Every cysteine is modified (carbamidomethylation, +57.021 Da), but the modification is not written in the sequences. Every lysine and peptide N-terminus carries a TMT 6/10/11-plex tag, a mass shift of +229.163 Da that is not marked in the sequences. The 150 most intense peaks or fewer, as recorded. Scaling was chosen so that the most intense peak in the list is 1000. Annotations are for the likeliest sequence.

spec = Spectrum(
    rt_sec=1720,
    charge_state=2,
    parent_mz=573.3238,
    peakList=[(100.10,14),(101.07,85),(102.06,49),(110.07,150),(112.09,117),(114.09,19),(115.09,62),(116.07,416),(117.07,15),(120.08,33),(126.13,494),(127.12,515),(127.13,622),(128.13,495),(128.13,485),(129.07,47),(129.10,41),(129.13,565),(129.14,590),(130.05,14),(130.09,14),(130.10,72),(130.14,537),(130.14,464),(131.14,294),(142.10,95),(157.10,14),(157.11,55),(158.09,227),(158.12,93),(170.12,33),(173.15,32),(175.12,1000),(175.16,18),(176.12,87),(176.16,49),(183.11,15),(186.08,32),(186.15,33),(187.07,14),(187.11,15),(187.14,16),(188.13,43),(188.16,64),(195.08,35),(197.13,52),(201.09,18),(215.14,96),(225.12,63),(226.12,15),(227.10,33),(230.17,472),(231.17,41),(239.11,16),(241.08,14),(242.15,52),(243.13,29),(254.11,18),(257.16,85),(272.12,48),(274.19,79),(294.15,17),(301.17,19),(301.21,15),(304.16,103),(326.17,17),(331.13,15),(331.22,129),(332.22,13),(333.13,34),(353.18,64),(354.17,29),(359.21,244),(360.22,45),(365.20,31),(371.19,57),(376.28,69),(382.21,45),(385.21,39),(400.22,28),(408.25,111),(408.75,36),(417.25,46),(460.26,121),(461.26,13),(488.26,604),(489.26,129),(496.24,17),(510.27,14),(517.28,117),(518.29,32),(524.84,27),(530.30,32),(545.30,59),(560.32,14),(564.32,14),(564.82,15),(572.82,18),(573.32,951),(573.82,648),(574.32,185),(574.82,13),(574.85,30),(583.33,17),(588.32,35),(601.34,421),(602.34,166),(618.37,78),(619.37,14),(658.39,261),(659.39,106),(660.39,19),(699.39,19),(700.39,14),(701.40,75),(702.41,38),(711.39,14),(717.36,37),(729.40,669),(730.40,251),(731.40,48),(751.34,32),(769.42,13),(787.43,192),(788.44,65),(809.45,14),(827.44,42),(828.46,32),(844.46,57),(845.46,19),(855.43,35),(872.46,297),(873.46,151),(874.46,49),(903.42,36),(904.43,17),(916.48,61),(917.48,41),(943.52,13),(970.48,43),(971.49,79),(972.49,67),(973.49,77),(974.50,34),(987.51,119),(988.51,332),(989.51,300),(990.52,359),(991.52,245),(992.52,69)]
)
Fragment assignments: 101.07 Q immonium, 102.06 E immonium, 112.09 R-NH3 immonium, 126.13 reporter ion, 127.12 reporter ion, 127.13 reporter ion, 128.13 reporter ion, 128.13 reporter ion, 129.13 reporter ion, 129.14 reporter ion, 130.14 reporter ion, 130.14 reporter ion, 131.14 reporter ion, 157.11 y1-H2O, 158.09 y1-NH3, 175.12 y1, 176.12 y1 13C, 215.14 internal-EI-CO, 225.12 internal-EI-H2O, 230.17 cleaved tag, 231.17 cleaved tag 13C, 242.15 internal-IQ, 243.13 internal-EI, 254.11 internal-QE[Methyl]-H2O, 257.16 y2-NH3, 272.12 internal-QE[Methyl], 274.19 y2, 331.22 a1, 332.22 a1 13C, 353.18 internal-EIQ-H2O, 359.21 b1, 360.22 b1 13C, 371.19 internal-EIQ, 385.21 internal-IQE[Methyl], 400.22 y3-NH3, 417.25 y3, 460.26 a2, 461.26 a2 13C, 488.26 b2, 489.26 b2 13C, 545.30 y4, 564.32 p-H2O^2, 564.82 p-H2O^2 13C, 573.32 p^2, 573.82 p^2 13C, 574.32 p^2 13C2, 574.82 p^2 13C3, 583.33 b3-H2O, 601.34 b3, 602.34 b3 13C, 658.39 y5, 659.39 y5 13C, 660.39 y5 13C2, 701.40 a4, 702.41 a4 13C, 711.39 b4-H2O, 729.40 b4, 730.40 b4 13C, 731.40 b4 13C2, 769.42 y6-H2O, 787.43 y6, 788.44 y6 13C, 844.46 a5, 845.46 a5 13C, 855.43 b5-NH3, 872.46 b5, 873.46 b5 13C, 874.46 b5 13C2
Peptide candidates:
  EEIQE[Methyl]VR [toss-up]
  EELQE[Methyl]VR [long shot]
The sequence fits with Ile and with Leu.
Measured neutral mass: 1144.633 Da

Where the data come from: Species: Mus musculus. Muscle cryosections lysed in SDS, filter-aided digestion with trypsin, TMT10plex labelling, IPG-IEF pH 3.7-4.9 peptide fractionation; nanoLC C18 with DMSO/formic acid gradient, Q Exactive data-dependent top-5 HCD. Sample details: strain: C57BL/6 background; material: tibialis anterior muscle; health: mixed: healthy and Duchenne muscular dystrophy models; multiplexed genotypes: wild type, mdx, mdx52 (3 mice each); fraction: IEF fraction 43. Digestion of the proteins employed trypsin. Fragmentation was carried out by HCD, with Q Exactive as the instrument.